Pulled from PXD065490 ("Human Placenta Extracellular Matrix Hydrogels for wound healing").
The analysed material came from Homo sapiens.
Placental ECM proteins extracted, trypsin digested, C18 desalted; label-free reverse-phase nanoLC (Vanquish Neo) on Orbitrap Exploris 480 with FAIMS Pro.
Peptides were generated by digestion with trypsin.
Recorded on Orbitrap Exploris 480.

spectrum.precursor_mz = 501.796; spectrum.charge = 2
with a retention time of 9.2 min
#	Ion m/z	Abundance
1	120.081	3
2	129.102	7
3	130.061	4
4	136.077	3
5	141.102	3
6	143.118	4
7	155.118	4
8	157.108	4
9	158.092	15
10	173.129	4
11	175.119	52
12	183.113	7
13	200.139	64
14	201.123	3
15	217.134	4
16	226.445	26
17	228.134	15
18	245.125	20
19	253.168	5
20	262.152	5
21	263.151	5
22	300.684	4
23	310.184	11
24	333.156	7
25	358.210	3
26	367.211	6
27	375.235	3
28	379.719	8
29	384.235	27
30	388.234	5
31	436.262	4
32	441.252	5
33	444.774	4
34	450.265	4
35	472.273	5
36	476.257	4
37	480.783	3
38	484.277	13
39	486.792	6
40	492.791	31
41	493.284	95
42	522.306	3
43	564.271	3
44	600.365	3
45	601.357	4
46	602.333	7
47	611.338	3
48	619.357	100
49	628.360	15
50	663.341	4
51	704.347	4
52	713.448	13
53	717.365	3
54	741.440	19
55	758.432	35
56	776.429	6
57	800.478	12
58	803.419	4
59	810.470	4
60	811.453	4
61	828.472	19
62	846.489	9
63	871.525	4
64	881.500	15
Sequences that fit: {"NIRPFISR": "very strong"}
Share of listed intensity explained: 79%
Source protein: Collagen alpha-1(IV) chain (COL4A1, P02462)
Termini: one end was not made by the enzyme
Order not shown by the fragments: none
Marked peaks:
mz,ion
175.119,y1
262.152,y2
375.235,y3
522.306,y4
619.357,y5
310.184,y5++
388.234,y6++
444.774,y7++
228.134,b2
384.235,b3
628.360,b5
741.440,b6
828.472,b7
157.108,y1-H2O
158.092,y1-NH3
245.125,y2-NH3
358.210,y3-NH3
602.333,y5-NH3
758.432,y6-NH3
379.719,y6-NH3++
871.525,y7-NH3
436.262,y7-NH3++
367.211,b3-NH3
611.338,b5-NH3
810.470,b7-H2O
811.453,b7-NH3
200.139,a2
600.365,a5
713.448,a6
800.478,a7
492.791,p-H2O++
493.284,p-NH3++
173.129,int. IS-CO
183.113,int. IS-H2O
201.123,int. IS
120.081,Imm-F